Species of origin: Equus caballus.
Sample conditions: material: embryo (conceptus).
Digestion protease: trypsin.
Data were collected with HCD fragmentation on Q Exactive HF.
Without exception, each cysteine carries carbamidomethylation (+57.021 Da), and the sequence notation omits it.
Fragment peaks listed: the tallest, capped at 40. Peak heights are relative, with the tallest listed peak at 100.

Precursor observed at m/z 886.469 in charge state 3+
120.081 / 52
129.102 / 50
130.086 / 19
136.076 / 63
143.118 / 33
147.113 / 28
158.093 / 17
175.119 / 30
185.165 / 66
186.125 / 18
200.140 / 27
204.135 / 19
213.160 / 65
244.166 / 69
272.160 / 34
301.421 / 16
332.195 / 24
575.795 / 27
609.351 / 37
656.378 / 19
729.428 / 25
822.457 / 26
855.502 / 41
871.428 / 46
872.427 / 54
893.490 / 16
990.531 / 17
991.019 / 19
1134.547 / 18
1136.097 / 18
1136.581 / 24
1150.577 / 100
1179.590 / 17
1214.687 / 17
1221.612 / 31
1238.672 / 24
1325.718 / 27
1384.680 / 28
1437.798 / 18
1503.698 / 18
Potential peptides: {"IVVSSGLNIYNLYAPCAGGVPSHLR": "probable"}
Modifications: only the fixed ones
Molecular formula: C119H189N33O34S
Bond coverage: 8 of 24
Annotation: y(11) = 1150.577, a(2) = 185.165, b(2) = 213.160, imm. Y = 136.076, y(5) = 609.351, y(12) = 1221.612, y(1) = 175.119, y(13) = 1384.680, y(11)++ = 575.795, y(8) = 822.457, y(1)-NH3 = 158.093, y(9) = 893.490